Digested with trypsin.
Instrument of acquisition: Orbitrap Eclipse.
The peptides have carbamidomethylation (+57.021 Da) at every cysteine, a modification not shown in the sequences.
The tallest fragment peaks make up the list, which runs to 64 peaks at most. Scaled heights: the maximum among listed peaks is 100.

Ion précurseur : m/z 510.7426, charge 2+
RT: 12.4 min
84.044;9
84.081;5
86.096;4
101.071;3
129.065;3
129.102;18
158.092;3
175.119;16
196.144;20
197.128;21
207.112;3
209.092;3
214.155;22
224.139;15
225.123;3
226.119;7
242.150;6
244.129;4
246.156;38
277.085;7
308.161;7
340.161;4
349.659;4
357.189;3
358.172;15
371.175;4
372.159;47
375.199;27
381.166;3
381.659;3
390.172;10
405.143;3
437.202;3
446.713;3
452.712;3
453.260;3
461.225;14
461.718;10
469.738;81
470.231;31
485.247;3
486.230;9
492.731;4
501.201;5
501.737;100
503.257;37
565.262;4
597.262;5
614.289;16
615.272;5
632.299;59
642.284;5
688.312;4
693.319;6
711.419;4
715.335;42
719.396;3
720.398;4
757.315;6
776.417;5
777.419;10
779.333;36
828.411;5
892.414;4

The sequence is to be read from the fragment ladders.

Precursor (2+) at m/z 510.7426: neutral mass 1019.471 Da.

The y ions, taken from the C-terminus, build up from water plus a proton (19.018):
y1 175.119: +156.101 = R
y2 246.156: +71.037 = A
y3 375.199: +129.043 = E
y4 503.257: +128.058 = Q
y5 632.299: +129.042 = E
y6 779.333: +147.034 = M(+15.99)
y7 892.414: +113.081 = L/I
Whole peptide (MH+) minus the last y ion: 128.06 = Q

The matching sequence is QLM[Oxidation]EQEAR, which has a calculated mass of 1019.471 Da. Telling L from I takes more than these masses.

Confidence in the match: 99%
Peak assignments:
y1	175.12
y2	246.16
y3	375.20
y4	503.26
y5	632.30
y6	779.33
y6(2+)	390.17
y7	892.41
y7(2+)	446.71
b2	242.15
y1-NH3	158.09
y3-H2O	357.19
y3-NH3	358.17
y4-H2O	485.25
y4-NH3	486.23
y5-H2O	614.29
y5-NH3	615.27
y6-CH4SO	715.34
y6-H2O(2+)	381.17
y6-NH3(2+)	381.66
b2-H2O	224.14
b2-NH3	225.12
b3-H2O	371.18
b3-NH3	372.16
b4-NH3	501.20
b6-H2O	757.32
a1	101.07
a2	214.16
parent-H2O(2+)	501.74
int. M[Oxidation]E	277.09
int. M[Oxidation]EQ	405.14
imm. E-H2O	84.04
imm. L/I	86.10